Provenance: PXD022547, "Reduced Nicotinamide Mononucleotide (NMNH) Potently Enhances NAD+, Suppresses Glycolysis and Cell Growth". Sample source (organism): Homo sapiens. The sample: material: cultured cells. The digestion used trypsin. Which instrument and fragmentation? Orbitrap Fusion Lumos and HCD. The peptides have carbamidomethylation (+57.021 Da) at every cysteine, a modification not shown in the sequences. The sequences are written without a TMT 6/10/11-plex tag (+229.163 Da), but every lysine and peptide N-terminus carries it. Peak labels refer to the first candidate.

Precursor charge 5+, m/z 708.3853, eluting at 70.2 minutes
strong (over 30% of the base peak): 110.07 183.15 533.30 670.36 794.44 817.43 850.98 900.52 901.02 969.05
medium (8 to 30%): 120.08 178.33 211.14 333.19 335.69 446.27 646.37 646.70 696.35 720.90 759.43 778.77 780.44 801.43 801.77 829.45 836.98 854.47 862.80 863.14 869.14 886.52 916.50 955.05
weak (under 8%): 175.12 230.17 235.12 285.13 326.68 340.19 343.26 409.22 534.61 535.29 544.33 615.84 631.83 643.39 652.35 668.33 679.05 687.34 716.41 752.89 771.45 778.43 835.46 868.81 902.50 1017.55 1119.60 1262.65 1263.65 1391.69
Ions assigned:
mz,ion
175.12,y1
333.19,y3
446.27,y4
533.30,y5
670.36,y6
335.69,y6(2+)
817.43,y7
409.22,y7(2+)
916.50,y8
1017.55,y9
1262.65,y12
631.83,y12(2+)
1391.69,y13
696.35,y13(2+)
752.89,y14(2+)
801.43,y15(2+)
534.61,y15(3+)
343.26,b1
544.33,b3
643.39,b4
615.84,b9(2+)
720.90,b11(2+)
794.44,b12(2+)
850.98,b13(2+)
900.52,b14(2+)
969.05,b15(2+)
646.37,b15(3+)
716.41,b17(3+)
759.43,b18(3+)
778.43,b19(3+)
652.35,y6-18
326.68,y6-18(2+)
687.34,y13-18(2+)
183.15,int(PL-28)
211.14,int(PL)
235.12,int(HP)
285.13,int(FH)
340.19,int(PIE)
110.07,immonium H
120.08,immonium F
230.17,intact tag
646.70,b15(3+) iso1
778.77,b19(3+) iso1
901.02,b14(2+) iso1
1263.65,y12 iso1
Candidate sequences:
1. LNSVQSSERPLFLVHPIEGSTTVFHSLASR | 99%
Mods: only the fixed ones
Calculated mass: 3536.8943 Da
Matched intensity: 83%
Bond coverage: 21 of 29
Protein match: Fatty acid synthase (FASN, P49327)
Residues: 2234-2263
Taxon: Homo sapiens